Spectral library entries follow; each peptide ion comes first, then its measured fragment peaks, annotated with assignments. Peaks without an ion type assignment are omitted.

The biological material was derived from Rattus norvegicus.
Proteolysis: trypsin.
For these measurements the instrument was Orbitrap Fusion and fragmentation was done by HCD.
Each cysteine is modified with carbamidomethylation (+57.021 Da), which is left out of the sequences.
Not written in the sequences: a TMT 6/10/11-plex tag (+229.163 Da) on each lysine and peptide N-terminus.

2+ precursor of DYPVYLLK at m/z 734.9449
BEGIN PEAKS
136.076	151 immonium Y
169.133	120 int(PV-CO)
197.128	64 int(PV)
230.170	881 cleaved tag
345.198	999 b1
360.192	200 int(YPV)
376.277	579 y1
473.276	96 int(PVYL)
480.267	377 a2
489.361	315 y2
508.261	412 b2
602.445	207 y3
605.314	204 b3
676.388	179 a4
704.383	300 b4
765.508	254 y4
839.452	171 a5
864.577	68 y5
867.446	320 b5
961.629	282 y6
980.531	183 b6
1124.693	98 y7
END PEAKS
Estimated probability: 0.99

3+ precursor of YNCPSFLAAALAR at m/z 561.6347
BEGIN PEAKS
120.081	559 immonium F
175.119	284 y1
214.119	102 int(AAA)
229.130	140 y2-NH3
230.170	338 cleaved tag
256.166	105 int(LAA)
327.203	107 int(LAAA)
342.214	103 y3-NH3
359.241	106 y3
393.234	270 b1
430.278	236 y4
501.315	528 y5
507.277	556 b2
572.352	999 y6
639.313	397 a3
667.308	789 b3
685.436	549 y7
823.398	127 a5
832.504	259 y8
833.382	519 b5-H2O
851.392	387 b5
919.536	113 y9
970.466	213 a6
998.460	266 b6
END PEAKS
Estimated probability: 0.99

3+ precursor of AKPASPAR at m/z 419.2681
BEGIN PEAKS
141.102	137 int(PA-CO)
158.092	189 y1-NH3
169.097	134 int(PA)
175.119	786 y1
229.129	90 y2-NH3
230.170	999 cleaved tag
256.129	121 int(PAS)
273.212	154 a1
301.207	208 b1
326.182	383 y3-NH3
329.736	438 b2 2+
343.209	161 y3
413.214	87 y4-NH3
413.782	539 b4 2+
430.241	123 y4
448.292	292 b5-H2O 2+
457.298	917 b5 2+
478.298	105 y7 2+
501.278	95 y5
581.304	155 y6-NH3
598.330	662 y6
END PEAKS
Estimated probability: 0.99

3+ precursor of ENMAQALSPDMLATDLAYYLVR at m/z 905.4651
BEGIN PEAKS
136.076	114 immonium Y
175.119	320 y1
185.092	134 int(SP)
201.123	105 int(LS)
213.087	703 int(PD)
230.170	169 cleaved tag
300.119	275 int(SPD)
344.128	301 int(PDM)
359.213	120 b1
473.256	410 b2
550.335	153 y4
576.302	190 a3
604.297	764 b3
647.339	114 a4
675.333	765 b4
713.398	177 y5
775.397	182 a5
784.435	219 y6
803.392	999 b5
846.434	114 a6
874.429	967 b6
897.519	511 y7
987.513	414 b7
1012.546	179 y8
1074.545	315 b8
1113.592	337 y9
1184.629	416 y10
1297.714	144 y11
END PEAKS
Estimated probability: 0.99

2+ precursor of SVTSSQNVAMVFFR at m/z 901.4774
BEGIN PEAKS
120.081	159 immonium F
158.092	45 y1-NH3
175.119	176 y1
230.170	999 cleaved tag
289.207	98 a1
305.161	107 y2-NH3
317.202	196 b1
388.277	104 a2
416.271	119 b2
452.230	45 y3-NH3
517.317	97 b3
604.348	64 b4
770.407	66 y6
819.442	87 b6
933.486	174 b7
1032.552	58 b8
1103.588	76 b9
1386.681	45 y12
END PEAKS
Estimated probability: 0.99